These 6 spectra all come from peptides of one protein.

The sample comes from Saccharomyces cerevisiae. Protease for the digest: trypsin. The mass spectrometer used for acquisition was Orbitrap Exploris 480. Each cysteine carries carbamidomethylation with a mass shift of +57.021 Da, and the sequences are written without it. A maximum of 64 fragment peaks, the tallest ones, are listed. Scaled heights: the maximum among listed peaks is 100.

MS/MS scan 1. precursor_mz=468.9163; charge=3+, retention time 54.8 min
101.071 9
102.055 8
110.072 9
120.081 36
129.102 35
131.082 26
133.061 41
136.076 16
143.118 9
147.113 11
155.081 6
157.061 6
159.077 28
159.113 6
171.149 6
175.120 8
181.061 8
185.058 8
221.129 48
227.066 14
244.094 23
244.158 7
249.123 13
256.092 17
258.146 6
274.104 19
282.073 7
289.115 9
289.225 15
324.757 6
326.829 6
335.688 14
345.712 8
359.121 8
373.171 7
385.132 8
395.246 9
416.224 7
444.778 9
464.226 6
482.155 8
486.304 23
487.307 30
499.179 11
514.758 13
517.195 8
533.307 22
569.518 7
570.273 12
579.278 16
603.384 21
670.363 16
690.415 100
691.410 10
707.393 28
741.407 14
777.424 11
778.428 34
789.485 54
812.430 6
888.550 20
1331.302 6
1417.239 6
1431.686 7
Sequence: DQDSAVVSSNIK(me)K (probable, 90%)
Assigned peaks: immonium Q at 101.07, y1-H2O+ at 129.10, y1+ at 147.11, b2-NH3+ at 227.07, b2+ at 244.09, internal DSA-H2O at 256.09, internal SAV at 258.15, internal DSA at 274.10, internal SSN at 289.12, y2+ at 289.23, y6++ at 345.71, b3+ at 359.12, internal DSAV at 373.17, y7++ at 395.25, y8++ at 444.78, b5-H2O+ at 499.18, b5+ at 517.20, y5+ at 603.38, y6+ at 690.42, y7+ at 789.49, y8+ at 888.55

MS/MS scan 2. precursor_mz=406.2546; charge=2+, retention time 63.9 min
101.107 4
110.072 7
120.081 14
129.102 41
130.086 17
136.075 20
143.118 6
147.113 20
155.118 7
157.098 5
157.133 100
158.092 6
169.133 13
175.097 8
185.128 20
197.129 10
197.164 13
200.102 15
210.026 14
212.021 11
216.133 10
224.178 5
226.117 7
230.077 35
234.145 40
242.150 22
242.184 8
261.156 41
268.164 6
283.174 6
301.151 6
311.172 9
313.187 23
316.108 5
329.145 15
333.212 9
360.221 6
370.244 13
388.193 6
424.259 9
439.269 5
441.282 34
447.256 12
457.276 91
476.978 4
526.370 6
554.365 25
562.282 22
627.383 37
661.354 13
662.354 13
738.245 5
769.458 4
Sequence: AIGIPVNK (confident, 99%)
Assigned peaks: immonium K at 101.11, y1-H2O+ at 129.10, y1-NH3+ at 130.09, y1+ at 147.11, a2+ at 157.13, b2+ at 185.13, b3+ at 242.15, y2+ at 261.16, internal GIP at 268.16, internal PVN at 311.17, y3+ at 360.22, y4-H2O+ at 439.27, y4+ at 457.28, y6+ at 627.38

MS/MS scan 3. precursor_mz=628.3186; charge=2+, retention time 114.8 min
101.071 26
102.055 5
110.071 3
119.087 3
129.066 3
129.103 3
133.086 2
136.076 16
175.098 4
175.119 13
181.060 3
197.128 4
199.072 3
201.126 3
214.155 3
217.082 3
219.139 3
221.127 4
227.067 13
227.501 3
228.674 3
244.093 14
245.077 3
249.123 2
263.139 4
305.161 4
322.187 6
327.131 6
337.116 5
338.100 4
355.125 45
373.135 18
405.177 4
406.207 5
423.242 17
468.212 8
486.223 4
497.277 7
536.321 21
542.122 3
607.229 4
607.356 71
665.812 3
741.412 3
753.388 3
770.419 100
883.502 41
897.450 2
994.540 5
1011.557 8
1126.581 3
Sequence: EDQLYAITFR (confident, 99%)
Assigned peaks: immonium Q at 101.07, a1+ at 102.06, immonium Y at 136.08, y1+ at 175.12, a2+ at 217.08, internal TF-CO at 221.13, b2-H2O+ at 227.07, internal DQ at 244.09, b2+ at 245.08, internal TF at 249.12, y2-NH3+ at 305.16, y2+ at 322.19, b3-H2O+ at 355.13, b3+ at 373.14, y3-NH3+ at 406.21, b4-H2O+ at 468.21, b4+ at 486.22, y8-H2O++ at 497.28, y4+ at 536.32, y5+ at 607.36, y6-NH3+ at 753.39, y6+ at 770.42, y7+ at 883.50, y8-NH3+ at 994.54, y8+ at 1011.56, y9+ at 1126.58

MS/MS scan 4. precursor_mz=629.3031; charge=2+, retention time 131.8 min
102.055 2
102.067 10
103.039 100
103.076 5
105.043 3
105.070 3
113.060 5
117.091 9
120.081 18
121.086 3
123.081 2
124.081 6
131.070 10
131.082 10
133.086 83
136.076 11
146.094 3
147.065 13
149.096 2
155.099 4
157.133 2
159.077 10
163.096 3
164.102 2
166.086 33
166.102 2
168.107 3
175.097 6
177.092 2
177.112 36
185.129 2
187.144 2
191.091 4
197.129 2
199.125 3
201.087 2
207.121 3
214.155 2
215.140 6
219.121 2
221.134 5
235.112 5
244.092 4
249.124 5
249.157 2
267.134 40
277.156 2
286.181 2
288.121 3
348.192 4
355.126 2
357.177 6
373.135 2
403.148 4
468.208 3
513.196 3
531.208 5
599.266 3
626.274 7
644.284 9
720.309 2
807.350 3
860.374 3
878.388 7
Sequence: SAEDQLYAITF (confident, 99%)
Assigned peaks: immonium E at 102.06, immonium F at 120.08, immonium F 13C at 121.09, a2+ at 131.08, immonium Y at 136.08, b2+ at 159.08, y1+ at 166.09, y2-H2O+ at 249.12, y2+ at 267.13, b3+ at 288.12, internal LYA at 348.19, internal EDQ-H2O at 355.13, internal DQL at 357.18, internal EDQ at 373.14, b4+ at 403.15, b5-H2O+ at 513.20, b5+ at 531.21, b6-H2O+ at 626.27, b6+ at 644.28, b7+ at 807.35, b8-H2O+ at 860.37, b8+ at 878.39

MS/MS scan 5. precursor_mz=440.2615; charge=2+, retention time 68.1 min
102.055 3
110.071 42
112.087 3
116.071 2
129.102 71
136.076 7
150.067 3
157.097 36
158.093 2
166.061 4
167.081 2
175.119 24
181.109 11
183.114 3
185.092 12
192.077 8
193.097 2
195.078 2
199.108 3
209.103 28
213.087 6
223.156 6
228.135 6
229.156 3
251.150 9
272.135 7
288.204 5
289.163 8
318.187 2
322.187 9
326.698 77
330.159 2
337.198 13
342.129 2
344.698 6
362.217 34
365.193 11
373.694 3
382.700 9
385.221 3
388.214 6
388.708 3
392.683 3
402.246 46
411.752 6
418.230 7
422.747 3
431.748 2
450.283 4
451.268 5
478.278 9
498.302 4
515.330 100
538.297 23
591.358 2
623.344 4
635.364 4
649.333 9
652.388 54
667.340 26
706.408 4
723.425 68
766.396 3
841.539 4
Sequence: GVAHLLNR (confident, 99%)
Assigned peaks: immonium H at 110.07, immonium R-NH3 at 112.09, a2+ at 129.10, b2+ at 157.10, y1-NH3+ at 158.09, y1+ at 175.12, internal AH-CO at 181.11, internal AH at 209.10, internal HL-CO at 223.16, b3+ at 228.14, internal HL at 251.15, y2-NH3+ at 272.14, y2+ at 289.16, y5-NH3++ at 318.19, internal AHL at 322.19, y5++ at 326.70, a4+ at 337.20, y6++ at 362.22, b4+ at 365.19, y3-NH3+ at 385.22, y3+ at 402.25, y7++ at 411.75, precursor-NH3++ at 431.75, a5+ at 450.28, b5+ at 478.28, y4-NH3+ at 498.30, y4+ at 515.33, b6+ at 591.36, y5-NH3+ at 635.36, y5+ at 652.39, y6+ at 723.43

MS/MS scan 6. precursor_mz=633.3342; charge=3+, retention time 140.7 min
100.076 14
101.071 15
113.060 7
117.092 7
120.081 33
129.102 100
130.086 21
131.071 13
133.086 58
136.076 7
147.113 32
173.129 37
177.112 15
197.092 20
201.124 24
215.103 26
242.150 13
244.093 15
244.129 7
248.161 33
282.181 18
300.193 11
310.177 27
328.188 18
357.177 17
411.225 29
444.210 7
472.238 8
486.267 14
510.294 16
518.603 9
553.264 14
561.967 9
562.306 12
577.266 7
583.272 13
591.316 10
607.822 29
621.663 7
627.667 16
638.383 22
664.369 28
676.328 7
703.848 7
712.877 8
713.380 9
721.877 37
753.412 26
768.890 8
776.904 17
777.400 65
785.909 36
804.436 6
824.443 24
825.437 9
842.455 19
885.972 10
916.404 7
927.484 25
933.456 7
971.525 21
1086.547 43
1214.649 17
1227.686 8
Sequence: (fo)-VSLQDIKDFADKVYTK (probable, 85%) / none of these (unlikely, 15%)
Assigned peaks: a1+ at 100.08, immonium Q at 101.07, immonium F at 120.08, y1-H2O+ at 129.10, y1-NH3+ at 130.09, immonium Y at 136.08, y1+ at 147.11, internal SL-CO at 173.13, b2-H2O+ at 197.09, internal SL at 201.12, b2+ at 215.10, internal LQ at 242.15, internal QD at 244.09, internal KD at 244.13, y2+ at 248.16, a3+ at 300.19, b3-H2O+ at 310.18, b3+ at 328.19, internal LQD at 357.18, y3+ at 411.23, internal SLQD at 444.21, internal DIKD at 472.24, y8++ at 486.27, y4+ at 510.29, b5-H2O+ at 553.26, y10++ at 607.82, precursor-NH3+++ at 627.67, y5+ at 638.38, y11++ at 664.37, y12-H2O++ at 712.88, y12-NH3++ at 713.38, y12++ at 721.88, y6+ at 753.41, y13-H2O++ at 776.90, y13-NH3++ at 777.40, y13++ at 785.91, y7+ at 824.44, y14++ at 842.46, y15++ at 885.97, b8+ at 927.48, y8+ at 971.53, y9+ at 1086.55, y10+ at 1214.65

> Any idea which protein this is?
Cytochrome b-c1 complex subunit 2, mitochondrial (QCR2, P07257).

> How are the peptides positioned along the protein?
GVAHLLNR (46-53), SAEDQLYAITF (141-151), EDQLYAITFR (143-152), VSLQDIKDFADKVYTK (167-182), AIGIPVNK (240-247), DQDSAVVSSNIKK (291-303).

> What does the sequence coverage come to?
Sequence coverage is 15% (57 of 368 residues).